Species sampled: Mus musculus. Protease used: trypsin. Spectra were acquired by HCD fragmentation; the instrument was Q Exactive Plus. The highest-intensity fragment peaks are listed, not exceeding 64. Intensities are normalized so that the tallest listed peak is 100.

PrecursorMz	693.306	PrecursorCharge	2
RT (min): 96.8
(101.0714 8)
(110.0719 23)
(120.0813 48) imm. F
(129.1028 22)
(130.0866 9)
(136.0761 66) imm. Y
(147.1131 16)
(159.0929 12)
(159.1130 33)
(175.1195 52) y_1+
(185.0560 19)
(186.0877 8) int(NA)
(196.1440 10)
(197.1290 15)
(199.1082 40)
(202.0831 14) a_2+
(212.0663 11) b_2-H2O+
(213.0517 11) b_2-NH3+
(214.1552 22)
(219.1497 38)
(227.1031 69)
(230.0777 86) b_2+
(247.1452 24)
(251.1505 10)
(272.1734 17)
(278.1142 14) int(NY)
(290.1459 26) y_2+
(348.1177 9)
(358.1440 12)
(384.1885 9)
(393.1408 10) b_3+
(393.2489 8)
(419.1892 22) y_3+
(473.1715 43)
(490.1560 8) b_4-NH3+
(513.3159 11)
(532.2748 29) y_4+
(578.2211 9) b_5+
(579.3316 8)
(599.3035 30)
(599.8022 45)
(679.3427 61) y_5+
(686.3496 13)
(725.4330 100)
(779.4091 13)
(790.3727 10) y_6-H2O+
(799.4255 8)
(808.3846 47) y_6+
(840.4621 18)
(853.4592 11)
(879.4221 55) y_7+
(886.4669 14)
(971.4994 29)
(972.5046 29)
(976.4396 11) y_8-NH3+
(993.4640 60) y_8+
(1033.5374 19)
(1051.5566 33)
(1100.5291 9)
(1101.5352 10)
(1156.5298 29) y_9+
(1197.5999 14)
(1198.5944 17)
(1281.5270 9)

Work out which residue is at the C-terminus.
Arginine (R).

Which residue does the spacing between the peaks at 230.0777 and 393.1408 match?
The separation is 163.0631, consistent with tyrosine (Y) at residue mass 163.0633.

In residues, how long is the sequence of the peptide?
Number of residues: 11.

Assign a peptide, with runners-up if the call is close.
DNYNAEFLEDR, almost certain
Probably co-isolated: SVPEMDPAATIPR (2+), giving 272.1734 is y_2+; 725.4330 is y_7+; 840.4621 is y_8+; 971.4994 is y_9+; 1197.5999 is y_11+